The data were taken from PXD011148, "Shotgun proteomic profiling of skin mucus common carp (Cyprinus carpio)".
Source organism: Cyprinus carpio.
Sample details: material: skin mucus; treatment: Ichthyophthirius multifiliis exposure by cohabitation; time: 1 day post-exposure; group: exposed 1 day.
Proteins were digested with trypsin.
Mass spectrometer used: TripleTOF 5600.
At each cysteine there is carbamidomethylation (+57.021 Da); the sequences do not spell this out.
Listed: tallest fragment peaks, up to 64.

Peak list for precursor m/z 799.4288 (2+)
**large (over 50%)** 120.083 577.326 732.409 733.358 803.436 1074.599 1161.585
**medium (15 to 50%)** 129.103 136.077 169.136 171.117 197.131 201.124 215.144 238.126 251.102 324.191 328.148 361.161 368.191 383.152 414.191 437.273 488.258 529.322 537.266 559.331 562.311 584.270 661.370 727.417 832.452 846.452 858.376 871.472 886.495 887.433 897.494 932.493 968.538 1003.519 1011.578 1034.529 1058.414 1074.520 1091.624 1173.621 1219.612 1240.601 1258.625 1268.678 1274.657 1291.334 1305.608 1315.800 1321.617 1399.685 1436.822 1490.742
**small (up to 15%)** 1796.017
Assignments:
m/z 661.37: y5
m/z 732.41: y6
m/z 803.44: y7
m/z 932.49: y8
m/z 1003.52: y9
m/z 1161.59: y11
m/z 1274.66: y12
m/z 324.19: b3
m/z 437.27: b4
m/z 577.33: b6-H2O
Top candidate: (pyro)-QVLLSAAEAAEMILR (prob. 90%)
Matched intensity: 25% | Observed mass: 1596.843 Da | Order not fixed by the main ion series: Q1-L3, S5-A6, E11-R15